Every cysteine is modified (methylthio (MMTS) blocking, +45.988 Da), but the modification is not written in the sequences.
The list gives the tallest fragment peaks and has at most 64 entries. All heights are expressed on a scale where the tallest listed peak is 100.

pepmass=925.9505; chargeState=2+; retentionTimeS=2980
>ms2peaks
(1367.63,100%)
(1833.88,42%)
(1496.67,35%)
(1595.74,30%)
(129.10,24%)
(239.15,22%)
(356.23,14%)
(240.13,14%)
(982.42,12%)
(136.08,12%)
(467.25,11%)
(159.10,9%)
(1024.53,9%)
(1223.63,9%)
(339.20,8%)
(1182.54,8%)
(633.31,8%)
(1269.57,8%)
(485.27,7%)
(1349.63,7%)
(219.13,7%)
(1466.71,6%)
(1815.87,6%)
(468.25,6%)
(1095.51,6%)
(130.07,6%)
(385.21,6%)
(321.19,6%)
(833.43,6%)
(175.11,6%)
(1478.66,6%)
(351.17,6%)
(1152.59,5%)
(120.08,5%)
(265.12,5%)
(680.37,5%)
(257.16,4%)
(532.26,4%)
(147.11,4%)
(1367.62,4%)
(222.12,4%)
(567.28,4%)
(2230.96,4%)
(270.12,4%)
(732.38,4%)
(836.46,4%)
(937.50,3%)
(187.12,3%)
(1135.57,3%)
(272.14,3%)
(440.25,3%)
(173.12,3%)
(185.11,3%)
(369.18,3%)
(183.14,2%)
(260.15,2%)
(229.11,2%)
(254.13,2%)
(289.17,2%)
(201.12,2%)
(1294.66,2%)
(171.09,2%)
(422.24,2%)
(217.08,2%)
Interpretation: QKVEPSSLCTVTGWGGR (99%)
Formula: C78H127N23O25S2
Theoretical neutral mass: 1849.8815 Da
Matched intensity: 23%
Bonds covered: 11 of 16
Ion assignments: [(239.15, "b2-H2O"), (356.23, "b3"), (982.42, "y9"), (339.20, "b3-NH3"), (1182.54, "y11"), (633.31, "y6"), (1269.57, "y12"), (485.27, "b4"), (468.25, "b4-NH3"), (1095.51, "y10"), (385.21, "internal PSSL"), (833.43, "y8"), (1478.66, "y14-NH3"), (257.16, "b2"), (532.26, "y5"), (732.38, "y7")]

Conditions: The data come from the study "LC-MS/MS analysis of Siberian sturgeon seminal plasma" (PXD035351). Origin (species): Acipenser baerii. Seminal plasma by double centrifugation, 3 kDa concentration; TCEP reduction, MMTS alkylation, trypsin digestion, HLB desalting; Evosep One with C18 column, Orbitrap Exploris 480 DDA HCD, four MS1 ranges (350-600, 600-800, 800-1400, 350-1400 m/z). Experimental condition: material: seminal plasma; treatment: LH-RH injection. Protease for the digest: trypsin. These spectra were measured on Orbitrap Exploris 480.